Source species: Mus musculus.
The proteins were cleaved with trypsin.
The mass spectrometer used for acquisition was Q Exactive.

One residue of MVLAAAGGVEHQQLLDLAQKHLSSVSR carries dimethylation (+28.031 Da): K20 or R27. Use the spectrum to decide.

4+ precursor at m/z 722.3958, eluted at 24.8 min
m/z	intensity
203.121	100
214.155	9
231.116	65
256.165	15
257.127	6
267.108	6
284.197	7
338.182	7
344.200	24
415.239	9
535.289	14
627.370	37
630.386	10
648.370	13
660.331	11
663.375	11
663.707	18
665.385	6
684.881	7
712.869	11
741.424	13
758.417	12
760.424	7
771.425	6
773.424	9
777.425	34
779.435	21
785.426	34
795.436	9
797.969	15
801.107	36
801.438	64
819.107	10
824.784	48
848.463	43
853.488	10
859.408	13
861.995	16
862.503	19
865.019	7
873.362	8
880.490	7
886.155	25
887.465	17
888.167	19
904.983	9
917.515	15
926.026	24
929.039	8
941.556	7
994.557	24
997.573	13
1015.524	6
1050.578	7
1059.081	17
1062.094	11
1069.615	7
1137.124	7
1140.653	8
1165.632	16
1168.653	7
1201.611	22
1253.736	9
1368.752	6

Answer: K20 (MVLAAAGGVEHQQLLDLAQK[+28.0313]HLSSVSR). For y5 at 535.289, y6 at 648.370 and y7 at 785.426, K20 gives a match and placement on R27 gives none.

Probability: 90%
What each peak is:
- 203.12: a2
- 231.12: b2
- 256.17: int. LAA
- 257.13: int. QQ
- 267.11: int. EH
- 284.20: int. VLA
- 338.18: int. HLS
- 344.20: b3
- 415.24: b4
- 535.29: y5
- 627.37: y11++
- 648.37: y6
- 663.38: y17+++
- 663.71: y17+++ isotope
- 684.88: y12++
- 741.42: y13++
- 758.42: y20+++
- 777.43: y21+++
- 785.43: y7
- 797.97: y14++
- 801.11: y22+++
- 801.44: y22+++ isotope
- 824.78: y23+++
- 848.46: y24+++
- 853.49: y15-NH3++
- 862.00: y15++
- 862.50: y15++ isotope
- 886.16: y25+++
- 917.52: y16-NH3++
- 926.03: y16++
- 941.56: y8
- 994.56: y17++
- 1050.58: y18-NH3++
- 1059.08: y18++
- 1069.62: y9
- 1137.12: y20++
- 1140.65: y10
- 1165.63: y21++
- 1253.74: y11
- 1368.75: y12